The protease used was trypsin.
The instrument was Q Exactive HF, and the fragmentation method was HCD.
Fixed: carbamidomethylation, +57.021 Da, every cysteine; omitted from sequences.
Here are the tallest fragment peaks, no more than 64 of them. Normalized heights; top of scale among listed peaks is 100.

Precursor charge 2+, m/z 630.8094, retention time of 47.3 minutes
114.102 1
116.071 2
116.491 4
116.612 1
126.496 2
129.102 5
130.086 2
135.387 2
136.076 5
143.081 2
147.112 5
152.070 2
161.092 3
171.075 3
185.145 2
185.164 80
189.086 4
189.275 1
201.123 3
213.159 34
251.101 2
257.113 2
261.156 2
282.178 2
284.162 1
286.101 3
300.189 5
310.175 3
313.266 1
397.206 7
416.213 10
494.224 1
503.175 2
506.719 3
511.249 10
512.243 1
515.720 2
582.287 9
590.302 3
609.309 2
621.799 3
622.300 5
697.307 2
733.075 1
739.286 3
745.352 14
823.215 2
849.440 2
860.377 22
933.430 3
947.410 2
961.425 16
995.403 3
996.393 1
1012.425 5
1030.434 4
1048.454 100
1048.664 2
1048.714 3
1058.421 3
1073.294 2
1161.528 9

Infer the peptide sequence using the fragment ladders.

A precursor at m/z 630.8094 with charge 2+ means a neutral mass of 1259.604 Da.

y series, read from the C-terminus, beginning at water plus a proton (19.018):
y1 147.112: +128.094 = K
y2 310.175: +163.063 = Y
y3 397.206: +87.031 = S
y4 511.249: +114.043 = N
y5 582.287: +71.038 = A
y6 745.352: +163.065 = Y
y7 860.377: +115.025 = D
y8 961.425: +101.048 = T
y9 1048.454: +87.029 = S
y10 1161.528: +113.074 = L/I
Remainder from the last y ion to MH+: 99.08 = V

b ladder from the N-terminus, baseline proton = 1.007:
b2 213.159: +212.152 = perhaps L/I + V (order unknown)
b3 300.189: +87.030 = S

The sequence assigned to this spectrum is VLSTDYANSYK, and its computed mass is 1259.603 Da. Telling L from I takes more than these masses.

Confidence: very high
Ion assignments:
1048.454 y9
185.164 a2
213.159 b2
860.377 y7
961.425 y8
745.352 y6
511.249 y4
1161.528 y10
582.287 y5
397.206 y3
136.076 imm(Y)
622.300 p-NH3++
300.189 b3
147.112 y1
129.102 y1-H2O
1030.434 y9-H2O
189.086 int. ST
201.123 int. LS
933.430 b9-H2O
621.799 p-H2O++
161.092 int. ST-CO
171.075 int. ST-H2O
310.175 y2
515.720 y9-H2O++
282.178 b3-H2O
130.086 y1-NH3
251.101 int. SY
494.224 y4-NH3